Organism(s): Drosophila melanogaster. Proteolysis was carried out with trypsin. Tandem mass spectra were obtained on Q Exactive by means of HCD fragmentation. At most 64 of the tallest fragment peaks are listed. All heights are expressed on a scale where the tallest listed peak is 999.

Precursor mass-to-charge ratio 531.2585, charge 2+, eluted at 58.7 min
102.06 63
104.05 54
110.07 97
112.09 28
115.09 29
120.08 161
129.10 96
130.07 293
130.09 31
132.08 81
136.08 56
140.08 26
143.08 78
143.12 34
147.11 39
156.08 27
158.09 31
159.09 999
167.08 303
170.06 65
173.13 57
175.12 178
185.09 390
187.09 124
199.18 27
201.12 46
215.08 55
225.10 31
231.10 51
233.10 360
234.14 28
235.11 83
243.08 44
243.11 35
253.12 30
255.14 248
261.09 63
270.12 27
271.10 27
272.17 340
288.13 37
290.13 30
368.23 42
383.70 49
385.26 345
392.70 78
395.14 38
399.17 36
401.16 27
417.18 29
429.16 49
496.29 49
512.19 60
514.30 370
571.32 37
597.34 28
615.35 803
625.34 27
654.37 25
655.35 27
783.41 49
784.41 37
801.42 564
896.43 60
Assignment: EMWTELPR
Confidence: secure
Modified residues: none; Elemental formula: C47H72N12O14S; Intensity explained: 64%; Backbone bonds with an ion: 6 of 7; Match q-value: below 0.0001; Order not fixed by the main ion series: E1-M2
Explained peaks:
102.06 a1
104.05 M immonium
112.09 R-NH3 immonium
158.09 y1-NH3
159.09 W immonium
175.12 y1
231.10 TE internal
233.10 a2
243.08 b2-H2O
255.14 y2-NH3
261.09 b2
270.12 WT-H2O internal
272.17 y2
288.13 WT internal
368.23 y3-NH3
385.26 y3
392.70 y6-NH3++
399.17 WTE-H2O internal
417.18 WTE internal
429.16 b3-H2O
496.29 y4-H2O
514.30 y4
597.34 y5-H2O
615.35 y5
783.41 y6-H2O
801.42 y6